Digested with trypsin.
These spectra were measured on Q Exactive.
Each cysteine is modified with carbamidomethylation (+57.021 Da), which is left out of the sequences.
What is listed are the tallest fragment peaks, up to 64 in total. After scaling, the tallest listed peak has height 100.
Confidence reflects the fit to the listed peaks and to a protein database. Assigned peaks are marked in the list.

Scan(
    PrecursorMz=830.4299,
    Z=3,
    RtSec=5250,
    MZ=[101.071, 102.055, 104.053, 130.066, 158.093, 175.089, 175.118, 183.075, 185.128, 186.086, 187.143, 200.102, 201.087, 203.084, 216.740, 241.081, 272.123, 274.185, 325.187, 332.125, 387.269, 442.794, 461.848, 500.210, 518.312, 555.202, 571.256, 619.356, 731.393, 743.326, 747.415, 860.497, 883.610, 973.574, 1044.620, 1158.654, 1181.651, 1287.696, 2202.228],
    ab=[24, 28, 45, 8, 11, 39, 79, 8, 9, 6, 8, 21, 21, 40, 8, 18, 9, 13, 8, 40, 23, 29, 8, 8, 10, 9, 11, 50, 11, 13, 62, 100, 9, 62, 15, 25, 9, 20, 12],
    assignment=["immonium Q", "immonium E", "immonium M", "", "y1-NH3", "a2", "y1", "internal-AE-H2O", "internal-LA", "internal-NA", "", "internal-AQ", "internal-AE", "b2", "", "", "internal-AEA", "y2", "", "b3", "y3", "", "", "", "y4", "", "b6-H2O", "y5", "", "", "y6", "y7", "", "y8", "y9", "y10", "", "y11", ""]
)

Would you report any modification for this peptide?
No, nothing to report.

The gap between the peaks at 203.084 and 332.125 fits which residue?
Measured gap 129.041 versus residue mass 129.043: a match to glutamate (E).

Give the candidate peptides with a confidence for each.
- MAEASVATLAQEENALLQTMLVR, 99%